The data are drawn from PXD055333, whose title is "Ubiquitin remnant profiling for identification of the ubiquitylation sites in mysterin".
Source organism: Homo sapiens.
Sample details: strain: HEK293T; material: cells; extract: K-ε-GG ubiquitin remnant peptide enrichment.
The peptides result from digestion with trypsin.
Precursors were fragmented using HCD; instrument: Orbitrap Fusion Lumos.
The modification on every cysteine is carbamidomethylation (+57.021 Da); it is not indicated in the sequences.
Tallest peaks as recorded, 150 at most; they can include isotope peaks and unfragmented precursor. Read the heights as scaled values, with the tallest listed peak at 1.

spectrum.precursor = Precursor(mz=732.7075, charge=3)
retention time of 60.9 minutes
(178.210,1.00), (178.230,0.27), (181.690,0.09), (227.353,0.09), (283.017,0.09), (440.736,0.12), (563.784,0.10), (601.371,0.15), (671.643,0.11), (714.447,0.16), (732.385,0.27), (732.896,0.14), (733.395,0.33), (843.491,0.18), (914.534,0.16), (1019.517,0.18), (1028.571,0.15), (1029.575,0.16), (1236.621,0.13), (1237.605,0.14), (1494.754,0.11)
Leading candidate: EASHK[GG]QIMENAEINNIIK [90%]
Mods: a diglycine remnant of ubiquitin on K5 | Mass error: +0.1 ppm | Cleavages seen: 5 of 17 | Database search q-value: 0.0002 | Measured neutral mass: 2195.101 Da | Order taken from the database: E1-E9, N14-K18
Labelled peaks: 601.37 (y5) | 714.45 (y6) | 843.49 (y7) | 914.53 (y8) | 1028.57 (y9) | 1029.58 (y9 isotope)